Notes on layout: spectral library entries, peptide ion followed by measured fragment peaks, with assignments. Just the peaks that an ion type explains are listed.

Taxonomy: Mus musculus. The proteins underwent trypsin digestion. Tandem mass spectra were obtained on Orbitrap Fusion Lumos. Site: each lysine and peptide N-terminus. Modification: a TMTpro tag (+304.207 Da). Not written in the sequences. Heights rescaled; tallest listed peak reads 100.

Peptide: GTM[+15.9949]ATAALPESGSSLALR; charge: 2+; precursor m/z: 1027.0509
(175.119 44%) <y1>
(305.214 19%) <whole tag>
(362.236 32%) <b1>
(435.289 18%) <a2>
(463.283 28%) <b2>
(546.321 21%) <b3-CH4SO>
(617.360 17%) <b4-CH4SO>
(718.405 18%) <b5-CH4SO>
(789.444 23%) <b6-CH4SO>
(790.442 55%) <y8>
(860.480 41%) <b7-CH4SO>
(924.475 25%) <b7>
(973.559 46%) <b8-CH4SO>
(999.518 23%) <y10-NH3>
(1016.538 100%) <y10>
(1129.612 19%) <y11>
(1200.657 25%) <y12>
(1271.697 45%) <y13>
(1372.743 35%) <y14>
(1430.741 18%) <b13-CH4SO>
(1443.778 29%) <y15>
P(correct): 0.99

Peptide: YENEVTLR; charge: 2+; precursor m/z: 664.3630
(136.076 7%) <imm. Y>
(158.092 13%) <y1-NH3>
(175.119 100%) <y1>
(187.144 19%) <int. TL-CO>
(215.139 11%) <int. TL>
(244.093 11%) <int. EN>
(271.177 16%) <y2-NH3>
(288.203 14%) <y2>
(305.214 17%) <whole tag>
(372.224 13%) <y3-NH3>
(373.136 6%) <int. ENE>
(389.251 11%) <y3>
(440.283 10%) <a1>
(468.277 25%) <b1>
(488.319 55%) <y4>
(569.325 6%) <a2>
(597.320 23%) <b2>
(617.362 32%) <y5>
(711.363 30%) <b3>
(714.379 12%) <y6-NH3>
(731.404 46%) <y6>
(812.408 13%) <a4>
(840.405 80%) <b4>
(860.445 18%) <y7>
(911.476 7%) <a5>
(939.472 30%) <b5>
(1022.511 15%) <b6-H2O>
(1040.519 28%) <b6>
P(correct): 0.99

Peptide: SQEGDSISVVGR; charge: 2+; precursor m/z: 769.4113
(158.092 10%) <y1-NH3>
(175.119 40%) <y1>
(215.114 6%) <y2-NH3>
(232.140 7%) <y2>
(305.214 15%) <whole tag>
(314.182 7%) <y3-NH3>
(331.208 9%) <y3>
(392.246 13%) <b1>
(430.277 6%) <y4>
(517.309 12%) <y5>
(520.305 9%) <b2>
(649.348 11%) <b3>
(717.425 100%) <y7>
(821.396 27%) <b5>
(832.454 6%) <y8>
(889.473 25%) <y9>
(908.426 16%) <b6>
(1018.512 9%) <y10>
(1090.532 11%) <b8-H2O>
(1108.541 9%) <b8>
(1146.571 8%) <y11>
P(correct): 0.99

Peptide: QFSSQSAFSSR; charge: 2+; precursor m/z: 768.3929
(120.080 46%) <imm. F>
(158.092 32%) <y1-NH3>
(175.119 74%) <y1>
(245.124 27%) <y2-NH3>
(262.151 23%) <y2>
(305.214 54%) <whole tag>
(332.156 24%) <y3-NH3>
(349.183 22%) <y3>
(405.278 34%) <a1>
(433.273 100%) <b1>
(479.224 23%) <y4-NH3>
(496.251 22%) <y4>
(552.346 16%) <a2>
(567.288 26%) <y5>
(580.342 45%) <b2>
(654.321 31%) <y6>
(667.374 40%) <b3>
(754.406 24%) <b4>
(782.381 21%) <y7>
(869.412 36%) <y8>
(882.464 26%) <b5>
(951.485 37%) <b6-H2O>
(956.441 55%) <y9>
(969.496 26%) <b6>
(1040.533 30%) <b7>
(1103.511 81%) <y10>
P(correct): 0.99